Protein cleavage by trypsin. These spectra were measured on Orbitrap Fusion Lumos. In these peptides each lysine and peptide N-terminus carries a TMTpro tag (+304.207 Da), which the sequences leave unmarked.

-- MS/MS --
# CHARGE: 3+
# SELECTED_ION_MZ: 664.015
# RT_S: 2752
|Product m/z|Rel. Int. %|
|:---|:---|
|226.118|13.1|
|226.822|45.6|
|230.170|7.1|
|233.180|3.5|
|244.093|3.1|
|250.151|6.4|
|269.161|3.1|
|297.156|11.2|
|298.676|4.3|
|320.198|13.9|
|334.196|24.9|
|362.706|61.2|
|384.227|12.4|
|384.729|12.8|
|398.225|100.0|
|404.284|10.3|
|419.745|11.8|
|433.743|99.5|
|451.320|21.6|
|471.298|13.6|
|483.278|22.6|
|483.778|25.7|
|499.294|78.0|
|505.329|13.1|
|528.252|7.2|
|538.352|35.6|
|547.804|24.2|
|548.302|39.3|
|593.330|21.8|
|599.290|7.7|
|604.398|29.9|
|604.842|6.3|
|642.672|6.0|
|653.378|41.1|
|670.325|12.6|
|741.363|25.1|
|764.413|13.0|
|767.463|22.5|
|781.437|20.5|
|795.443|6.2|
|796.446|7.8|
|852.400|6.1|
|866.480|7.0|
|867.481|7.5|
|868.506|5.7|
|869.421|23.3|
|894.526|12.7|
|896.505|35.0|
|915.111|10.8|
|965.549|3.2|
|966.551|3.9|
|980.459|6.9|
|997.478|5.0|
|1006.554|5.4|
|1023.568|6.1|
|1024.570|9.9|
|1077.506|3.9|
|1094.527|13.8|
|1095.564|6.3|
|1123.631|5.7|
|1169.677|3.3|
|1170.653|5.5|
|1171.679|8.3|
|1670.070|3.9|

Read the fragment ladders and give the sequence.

Precursor m/z = 664.015, charge = 3+, neutral mass = 1989.023 Da.

Reading from the C-terminal end, the y series starts at water plus a proton (19.018):
y(n) 528.252: +509.234 = a stretch of undetermined residues
y(n) 599.290: +71.038 = A
y(n) 670.325: +71.035 = A
y(n) 741.363: +71.038 = A
y(n) 869.421: +128.058 = Q
y(n) 997.478: +128.057 = Q
y(n) 1094.527: +97.049 = P
The gap from the last y ion to the whole peptide (MH+) is 895.50, which corresponds to a stretch of undetermined residues

Series: b; read from: N-terminus; start: a proton (1.007):
b1 404.284: +403.277 = V with the terminal +304.21
b2 505.329: +101.045 = T
b3 604.398: +99.069 = V
b4 767.463: +163.065 = Y
b5 896.505: +129.042 = E

Reading, N- to C-terminus: VTVYEPQQAAA<509.234> (unresolved stretches are given as masses).

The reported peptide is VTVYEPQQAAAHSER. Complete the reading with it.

HSER weighs 509.235, for the gap of 509.234.
Its calculated mass is 1989.024 Da, and the precursor gives 1989.023.

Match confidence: 99%
Assignments:
404.284: b1
505.329: b2
528.252: y4
599.290: y5
604.398: b3
670.325: y6
741.363: y7
767.463: b4
852.400: y8-17
868.506: a5
869.421: y8
896.505: b5
980.459: y9-17
997.478: y9
1077.506: y10-17
1094.527: y10
Probably mixed in: GHPAGAAVELQDSK [z=3] - y1 451.320, b2 499.294, y2 538.352, y3 653.378, y4 781.437, b6 795.443, b7 866.480, y5 894.526, b8 965.549, y6 1023.568